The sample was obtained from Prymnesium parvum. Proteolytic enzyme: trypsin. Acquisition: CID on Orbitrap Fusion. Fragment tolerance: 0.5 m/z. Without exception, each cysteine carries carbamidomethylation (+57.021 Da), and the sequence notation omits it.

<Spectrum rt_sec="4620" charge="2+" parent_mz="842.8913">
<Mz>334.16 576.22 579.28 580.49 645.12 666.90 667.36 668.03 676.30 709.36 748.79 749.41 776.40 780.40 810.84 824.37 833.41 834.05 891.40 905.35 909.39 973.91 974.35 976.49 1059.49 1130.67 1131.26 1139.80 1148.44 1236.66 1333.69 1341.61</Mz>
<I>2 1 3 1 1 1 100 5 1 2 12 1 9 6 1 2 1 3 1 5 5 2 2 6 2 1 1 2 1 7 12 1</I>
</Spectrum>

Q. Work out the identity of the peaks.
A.
  776.40 y8
  905.35 y9 +E
  976.49 y10 +A
  1236.66 y12 +PY
  1333.69 y13 +P
  667.36 y13++
  748.79 y14++ +Y
  709.36 b6
  780.40 b7 +A
  909.39 b8 +E
  334.16 b3-H2O
  891.40 b8-H2O
  1059.49 b10-H2O
  834.05 parent-H2O++

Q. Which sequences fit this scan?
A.
#1 STYPPYAEPAAFDGAK	99%

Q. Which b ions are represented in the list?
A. b6, b7 and b8.

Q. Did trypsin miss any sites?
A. No site was missed.

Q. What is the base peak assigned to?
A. Ion: y13++. m/z: 667.36. Corresponds to the last 13 residues (PPYAEPAAFDGAK), charge 2+.